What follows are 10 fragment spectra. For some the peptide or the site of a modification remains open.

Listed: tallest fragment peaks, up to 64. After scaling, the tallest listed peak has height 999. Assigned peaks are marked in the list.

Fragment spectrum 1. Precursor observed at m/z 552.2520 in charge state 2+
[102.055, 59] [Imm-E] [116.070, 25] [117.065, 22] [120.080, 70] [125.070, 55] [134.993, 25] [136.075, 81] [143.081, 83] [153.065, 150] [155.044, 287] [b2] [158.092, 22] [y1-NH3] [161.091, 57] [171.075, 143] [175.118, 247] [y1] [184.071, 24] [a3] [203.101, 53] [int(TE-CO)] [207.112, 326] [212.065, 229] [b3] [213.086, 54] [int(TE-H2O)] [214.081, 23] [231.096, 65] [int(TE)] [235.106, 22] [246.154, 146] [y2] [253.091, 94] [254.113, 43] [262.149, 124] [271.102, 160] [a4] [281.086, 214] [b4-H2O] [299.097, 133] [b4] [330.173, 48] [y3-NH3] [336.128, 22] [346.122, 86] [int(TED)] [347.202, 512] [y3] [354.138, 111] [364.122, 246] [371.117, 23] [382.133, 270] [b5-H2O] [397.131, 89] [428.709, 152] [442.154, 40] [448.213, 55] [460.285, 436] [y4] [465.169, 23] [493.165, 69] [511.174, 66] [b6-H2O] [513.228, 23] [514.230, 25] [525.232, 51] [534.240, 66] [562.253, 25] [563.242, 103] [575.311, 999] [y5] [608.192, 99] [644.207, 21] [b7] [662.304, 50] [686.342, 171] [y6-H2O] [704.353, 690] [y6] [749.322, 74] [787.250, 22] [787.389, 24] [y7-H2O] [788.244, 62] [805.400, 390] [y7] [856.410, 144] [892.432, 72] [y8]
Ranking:
* GN[-17.0265]GSTEDITAR (confidence 0.75)

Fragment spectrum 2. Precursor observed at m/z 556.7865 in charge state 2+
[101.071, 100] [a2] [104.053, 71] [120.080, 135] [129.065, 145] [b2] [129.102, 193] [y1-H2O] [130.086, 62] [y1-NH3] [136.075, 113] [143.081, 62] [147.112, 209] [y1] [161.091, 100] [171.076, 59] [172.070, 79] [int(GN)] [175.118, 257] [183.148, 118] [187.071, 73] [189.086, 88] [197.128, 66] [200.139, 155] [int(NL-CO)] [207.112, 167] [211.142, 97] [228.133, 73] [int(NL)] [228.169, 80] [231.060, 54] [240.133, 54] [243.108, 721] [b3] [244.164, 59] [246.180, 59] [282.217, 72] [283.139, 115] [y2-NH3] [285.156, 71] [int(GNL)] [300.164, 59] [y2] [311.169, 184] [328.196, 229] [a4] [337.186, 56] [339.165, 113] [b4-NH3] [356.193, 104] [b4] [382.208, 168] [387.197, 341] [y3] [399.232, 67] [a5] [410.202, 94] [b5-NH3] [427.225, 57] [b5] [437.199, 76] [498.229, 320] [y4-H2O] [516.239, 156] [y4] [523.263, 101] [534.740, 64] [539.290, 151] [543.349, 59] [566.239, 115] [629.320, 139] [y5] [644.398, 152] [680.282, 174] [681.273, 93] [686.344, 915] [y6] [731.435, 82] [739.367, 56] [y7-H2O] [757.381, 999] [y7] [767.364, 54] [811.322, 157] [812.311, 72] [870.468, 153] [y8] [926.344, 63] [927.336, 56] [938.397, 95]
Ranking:
* AGNLAGLESH[+15.9949]K (confidence 0.90)
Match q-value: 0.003
Organism: Vibrio cholerae

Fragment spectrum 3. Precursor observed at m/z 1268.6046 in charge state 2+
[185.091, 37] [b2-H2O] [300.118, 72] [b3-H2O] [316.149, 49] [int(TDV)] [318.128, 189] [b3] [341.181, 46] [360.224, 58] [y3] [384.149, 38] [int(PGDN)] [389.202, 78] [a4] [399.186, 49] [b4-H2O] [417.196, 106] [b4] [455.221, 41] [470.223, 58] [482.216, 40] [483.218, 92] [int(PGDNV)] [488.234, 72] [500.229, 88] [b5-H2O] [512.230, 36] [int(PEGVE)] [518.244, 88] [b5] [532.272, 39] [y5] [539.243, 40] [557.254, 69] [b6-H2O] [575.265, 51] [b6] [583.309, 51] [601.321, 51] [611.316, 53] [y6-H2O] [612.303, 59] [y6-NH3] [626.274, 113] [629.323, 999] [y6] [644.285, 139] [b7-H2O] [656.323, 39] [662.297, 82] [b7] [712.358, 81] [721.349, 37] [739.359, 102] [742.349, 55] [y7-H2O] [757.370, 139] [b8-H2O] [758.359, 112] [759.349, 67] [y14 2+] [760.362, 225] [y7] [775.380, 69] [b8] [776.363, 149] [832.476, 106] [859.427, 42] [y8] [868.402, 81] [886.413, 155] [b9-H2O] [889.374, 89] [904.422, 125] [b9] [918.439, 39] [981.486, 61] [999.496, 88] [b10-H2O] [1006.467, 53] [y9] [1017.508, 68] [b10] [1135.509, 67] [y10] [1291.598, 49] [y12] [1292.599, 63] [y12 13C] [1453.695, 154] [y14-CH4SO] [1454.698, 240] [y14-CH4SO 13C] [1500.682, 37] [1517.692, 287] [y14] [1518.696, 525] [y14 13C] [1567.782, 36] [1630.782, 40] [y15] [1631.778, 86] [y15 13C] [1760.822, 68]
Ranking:
* TTDVTGSIELPEGVEM[+15.9949]VMPGDNVK with an M+2 precursor (confidence 0.99)
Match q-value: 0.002

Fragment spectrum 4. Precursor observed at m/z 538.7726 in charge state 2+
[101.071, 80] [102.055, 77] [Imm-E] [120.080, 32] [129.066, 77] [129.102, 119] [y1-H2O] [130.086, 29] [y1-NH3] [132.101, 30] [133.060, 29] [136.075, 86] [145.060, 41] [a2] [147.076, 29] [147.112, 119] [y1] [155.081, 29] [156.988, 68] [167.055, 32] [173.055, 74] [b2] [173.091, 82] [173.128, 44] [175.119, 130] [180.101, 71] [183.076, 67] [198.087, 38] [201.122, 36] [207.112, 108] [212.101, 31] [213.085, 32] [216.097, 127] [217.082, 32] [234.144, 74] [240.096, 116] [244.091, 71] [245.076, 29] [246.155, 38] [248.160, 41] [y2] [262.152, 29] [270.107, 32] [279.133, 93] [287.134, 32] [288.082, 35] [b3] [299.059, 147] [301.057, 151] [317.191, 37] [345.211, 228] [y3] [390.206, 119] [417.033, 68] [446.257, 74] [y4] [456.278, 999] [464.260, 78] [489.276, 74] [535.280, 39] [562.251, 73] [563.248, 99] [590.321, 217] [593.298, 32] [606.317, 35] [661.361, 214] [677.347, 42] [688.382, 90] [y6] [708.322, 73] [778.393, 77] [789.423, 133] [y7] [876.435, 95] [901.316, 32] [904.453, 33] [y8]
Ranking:
* N[+0.9840]GDTELTPTK (confidence 0.65)
* NGDTELTPTK with an M+1 precursor (confidence 0.25)
Organism: Vibrio cholerae
Likely interfering peptide: EASQATVTNR [z=2] - y1 175.119, y3 390.206, y4 489.276, y5 590.321, y6 661.361

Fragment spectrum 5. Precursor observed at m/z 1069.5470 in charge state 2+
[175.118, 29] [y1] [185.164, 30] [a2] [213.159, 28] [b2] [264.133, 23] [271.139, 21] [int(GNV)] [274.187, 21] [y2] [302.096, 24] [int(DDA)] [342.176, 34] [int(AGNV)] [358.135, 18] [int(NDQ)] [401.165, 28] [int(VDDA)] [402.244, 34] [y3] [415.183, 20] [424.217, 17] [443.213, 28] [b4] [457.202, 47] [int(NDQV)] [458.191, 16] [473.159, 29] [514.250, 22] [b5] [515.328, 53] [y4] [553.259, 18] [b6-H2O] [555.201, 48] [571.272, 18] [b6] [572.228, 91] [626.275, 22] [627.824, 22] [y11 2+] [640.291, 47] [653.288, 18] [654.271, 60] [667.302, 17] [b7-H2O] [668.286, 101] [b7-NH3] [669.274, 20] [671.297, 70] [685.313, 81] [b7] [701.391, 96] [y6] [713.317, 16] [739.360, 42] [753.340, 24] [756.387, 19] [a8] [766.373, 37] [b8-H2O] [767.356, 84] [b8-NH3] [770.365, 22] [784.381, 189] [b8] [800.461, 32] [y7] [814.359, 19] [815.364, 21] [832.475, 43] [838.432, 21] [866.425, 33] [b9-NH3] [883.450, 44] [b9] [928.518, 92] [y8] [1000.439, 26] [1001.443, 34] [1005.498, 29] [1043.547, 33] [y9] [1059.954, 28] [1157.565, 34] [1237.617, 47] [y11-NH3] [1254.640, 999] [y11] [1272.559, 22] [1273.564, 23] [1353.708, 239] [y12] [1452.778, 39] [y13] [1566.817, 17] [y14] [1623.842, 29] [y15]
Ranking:
* IVDDAGNVVPNDQVGELQVR with an M+1 precursor (confidence 0.99)
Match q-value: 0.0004
Organism: Vibrio cholerae

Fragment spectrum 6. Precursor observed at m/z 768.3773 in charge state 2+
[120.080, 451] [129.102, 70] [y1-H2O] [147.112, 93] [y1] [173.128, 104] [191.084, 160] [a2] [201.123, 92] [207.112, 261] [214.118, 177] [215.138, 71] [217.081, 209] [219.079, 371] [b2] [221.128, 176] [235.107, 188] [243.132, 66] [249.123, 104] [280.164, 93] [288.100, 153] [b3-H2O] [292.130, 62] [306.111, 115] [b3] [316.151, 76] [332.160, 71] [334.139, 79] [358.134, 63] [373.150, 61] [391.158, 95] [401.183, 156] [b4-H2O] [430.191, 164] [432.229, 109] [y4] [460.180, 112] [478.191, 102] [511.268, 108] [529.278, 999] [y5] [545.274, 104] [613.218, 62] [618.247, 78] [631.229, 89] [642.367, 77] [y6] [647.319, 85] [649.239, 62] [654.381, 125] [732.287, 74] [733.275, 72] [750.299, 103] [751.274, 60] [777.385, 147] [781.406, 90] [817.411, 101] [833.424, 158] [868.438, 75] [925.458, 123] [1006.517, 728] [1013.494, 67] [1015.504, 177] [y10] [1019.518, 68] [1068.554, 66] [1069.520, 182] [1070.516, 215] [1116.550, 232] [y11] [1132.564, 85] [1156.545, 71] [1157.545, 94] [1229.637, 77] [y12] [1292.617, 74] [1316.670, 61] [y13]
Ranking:
* M[+15.9949]ASITGGMQLPPGMK with an M+1 precursor (confidence 0.99)
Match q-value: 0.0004
Organism: Vibrio cholerae

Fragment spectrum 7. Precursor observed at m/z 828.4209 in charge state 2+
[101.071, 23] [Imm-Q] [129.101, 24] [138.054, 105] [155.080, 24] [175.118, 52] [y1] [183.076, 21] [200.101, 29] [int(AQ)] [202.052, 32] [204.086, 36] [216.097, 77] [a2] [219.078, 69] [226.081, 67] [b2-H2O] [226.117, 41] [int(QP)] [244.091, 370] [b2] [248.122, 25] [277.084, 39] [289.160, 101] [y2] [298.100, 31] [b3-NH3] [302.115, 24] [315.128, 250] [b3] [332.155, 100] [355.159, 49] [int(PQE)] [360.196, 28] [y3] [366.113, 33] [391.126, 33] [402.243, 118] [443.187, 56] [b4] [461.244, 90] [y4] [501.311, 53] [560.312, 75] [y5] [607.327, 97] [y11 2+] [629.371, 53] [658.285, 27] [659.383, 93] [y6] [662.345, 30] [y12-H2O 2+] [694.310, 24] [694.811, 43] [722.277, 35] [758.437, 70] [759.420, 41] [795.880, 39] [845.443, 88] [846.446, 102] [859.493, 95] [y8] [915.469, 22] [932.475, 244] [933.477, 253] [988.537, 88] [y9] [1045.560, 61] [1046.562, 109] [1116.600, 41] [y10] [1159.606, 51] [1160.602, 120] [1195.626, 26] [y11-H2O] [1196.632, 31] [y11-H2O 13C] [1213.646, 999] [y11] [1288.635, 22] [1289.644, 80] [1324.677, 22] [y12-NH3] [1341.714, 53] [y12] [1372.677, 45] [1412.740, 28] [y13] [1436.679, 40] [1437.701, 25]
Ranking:
* NEAQPQETVVVTANR (confidence 0.99)
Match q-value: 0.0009
Organism: Vibrio cholerae
Termini: one end was not made by the enzyme

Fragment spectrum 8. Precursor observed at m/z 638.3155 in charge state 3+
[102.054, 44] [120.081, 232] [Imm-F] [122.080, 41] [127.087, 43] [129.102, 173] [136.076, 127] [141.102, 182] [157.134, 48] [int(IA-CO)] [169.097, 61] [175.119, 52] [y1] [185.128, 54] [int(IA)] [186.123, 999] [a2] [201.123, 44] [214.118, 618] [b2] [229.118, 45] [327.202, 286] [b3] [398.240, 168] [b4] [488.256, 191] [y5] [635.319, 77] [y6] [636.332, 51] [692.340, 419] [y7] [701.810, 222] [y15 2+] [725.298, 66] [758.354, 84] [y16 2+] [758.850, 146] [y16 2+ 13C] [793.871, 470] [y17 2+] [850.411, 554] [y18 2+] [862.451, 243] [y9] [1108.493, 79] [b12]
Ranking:
* NVIAIGAGMSDGIGFGANAR with a sodium ion in place of a proton (+21.982 Da); the site is not settled (confidence 0.90)
Organism: Vibrio cholerae

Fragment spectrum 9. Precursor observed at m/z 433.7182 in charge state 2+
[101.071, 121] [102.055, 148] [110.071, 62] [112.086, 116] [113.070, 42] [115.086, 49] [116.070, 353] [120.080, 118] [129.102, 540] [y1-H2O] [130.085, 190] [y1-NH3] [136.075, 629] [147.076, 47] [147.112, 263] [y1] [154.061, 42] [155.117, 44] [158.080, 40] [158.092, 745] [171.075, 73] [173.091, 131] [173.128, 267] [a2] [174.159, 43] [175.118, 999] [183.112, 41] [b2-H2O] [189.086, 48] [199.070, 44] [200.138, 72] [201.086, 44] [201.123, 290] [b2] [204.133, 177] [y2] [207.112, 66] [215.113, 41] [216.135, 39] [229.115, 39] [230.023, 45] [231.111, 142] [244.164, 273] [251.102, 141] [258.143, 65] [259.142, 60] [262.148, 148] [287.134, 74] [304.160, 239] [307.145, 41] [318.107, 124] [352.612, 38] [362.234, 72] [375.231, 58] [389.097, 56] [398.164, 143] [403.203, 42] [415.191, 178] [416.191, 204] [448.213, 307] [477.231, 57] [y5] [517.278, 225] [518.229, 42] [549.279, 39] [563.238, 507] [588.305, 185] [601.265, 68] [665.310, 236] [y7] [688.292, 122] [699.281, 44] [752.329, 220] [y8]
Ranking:
* LSTSASDGK with an M+1 precursor (confidence 0.98)
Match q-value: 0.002
Organism: Vibrio cholerae

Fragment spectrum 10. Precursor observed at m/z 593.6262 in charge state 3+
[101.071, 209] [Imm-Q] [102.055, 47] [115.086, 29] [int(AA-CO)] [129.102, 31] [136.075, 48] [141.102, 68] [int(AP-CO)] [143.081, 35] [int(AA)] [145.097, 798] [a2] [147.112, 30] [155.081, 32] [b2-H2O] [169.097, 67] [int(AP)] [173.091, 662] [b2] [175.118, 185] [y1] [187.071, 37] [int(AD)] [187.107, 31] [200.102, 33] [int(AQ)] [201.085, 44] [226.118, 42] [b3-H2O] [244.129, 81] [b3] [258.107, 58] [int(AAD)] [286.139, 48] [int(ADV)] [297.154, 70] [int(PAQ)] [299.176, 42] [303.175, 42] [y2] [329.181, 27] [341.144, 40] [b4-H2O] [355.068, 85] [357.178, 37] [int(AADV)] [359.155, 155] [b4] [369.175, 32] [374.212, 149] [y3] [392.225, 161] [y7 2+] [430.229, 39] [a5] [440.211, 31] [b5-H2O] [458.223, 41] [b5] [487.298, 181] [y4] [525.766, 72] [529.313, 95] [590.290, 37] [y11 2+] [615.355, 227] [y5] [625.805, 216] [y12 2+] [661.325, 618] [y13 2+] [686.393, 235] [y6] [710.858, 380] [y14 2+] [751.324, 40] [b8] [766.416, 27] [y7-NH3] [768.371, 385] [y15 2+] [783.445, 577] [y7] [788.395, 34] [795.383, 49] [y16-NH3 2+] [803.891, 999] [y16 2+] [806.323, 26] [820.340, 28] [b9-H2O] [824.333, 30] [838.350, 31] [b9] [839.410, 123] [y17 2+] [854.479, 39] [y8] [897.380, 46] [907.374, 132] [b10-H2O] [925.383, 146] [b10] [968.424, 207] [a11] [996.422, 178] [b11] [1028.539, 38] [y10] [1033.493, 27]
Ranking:
* TAADVAAESSAPAQLAQR + a sodium ion in place of a proton (+21.982 Da) (site open) (confidence 0.90)
Organism: Vibrio cholerae

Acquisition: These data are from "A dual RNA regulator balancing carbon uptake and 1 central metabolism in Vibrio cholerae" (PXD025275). The material is from Vibrio cholerae O1 biovar El Tor str. N16961. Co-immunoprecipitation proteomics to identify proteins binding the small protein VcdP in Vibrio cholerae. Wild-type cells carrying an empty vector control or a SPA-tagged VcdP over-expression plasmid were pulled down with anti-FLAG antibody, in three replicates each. Sample details: material: cell lysate immunoprecipitate; genotype: wild type with SPA-tagged vcdP over-expression plasmid; treatment: anti-FLAG pull-down; medium: LB; time: mid-log phase. The sample was digested using trypsin. Fragmentation was carried out by HCD, with Q Exactive Plus as the instrument.